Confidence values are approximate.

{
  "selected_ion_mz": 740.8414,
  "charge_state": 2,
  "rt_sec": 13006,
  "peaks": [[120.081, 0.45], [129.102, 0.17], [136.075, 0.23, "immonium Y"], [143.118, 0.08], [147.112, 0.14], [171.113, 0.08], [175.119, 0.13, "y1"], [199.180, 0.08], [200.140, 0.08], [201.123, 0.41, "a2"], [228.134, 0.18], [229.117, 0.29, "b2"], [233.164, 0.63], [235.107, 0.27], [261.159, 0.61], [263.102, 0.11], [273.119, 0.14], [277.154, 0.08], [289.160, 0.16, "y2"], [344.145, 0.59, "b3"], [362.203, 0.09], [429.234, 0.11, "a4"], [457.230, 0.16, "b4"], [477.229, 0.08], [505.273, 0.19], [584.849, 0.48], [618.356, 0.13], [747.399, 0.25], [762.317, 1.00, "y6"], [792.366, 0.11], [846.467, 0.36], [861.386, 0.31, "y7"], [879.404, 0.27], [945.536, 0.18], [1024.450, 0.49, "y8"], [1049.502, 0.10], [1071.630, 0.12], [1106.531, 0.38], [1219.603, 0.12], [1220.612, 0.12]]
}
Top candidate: DLDIYVPTC[Carbamidomethyl]DNR
Posterior probability: 99%
Molecular formula: C62H97N17O23S
Calculated monoisotopic mass: 1479.6664 Da
Precursor error: +1.3 ppm
Bonds covered: 7 of 11
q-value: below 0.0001
Source protein: PABS domain-containing protein (TRIADDRAFT_31833, B3S9Q3)
Location: 8-19
Order not shown by the fragments: D1-L2, P7-D10
Probable co-eluting peptide: LFIGGLSSEVDNTK [z=2] - 147.11 y1 | 261.16 b2 | 362.20 y3 | 477.23 y4 | 792.37 y7 | 879.40 y8 | 1049.50 y10 | 1106.53 y11

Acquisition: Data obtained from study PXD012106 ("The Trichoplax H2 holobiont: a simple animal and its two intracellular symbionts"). The biological material was derived from Trichoplax sp. H2. Experimental condition: material: whole animals. Protein cleavage by trypsin. Setup: Q Exactive, HCD.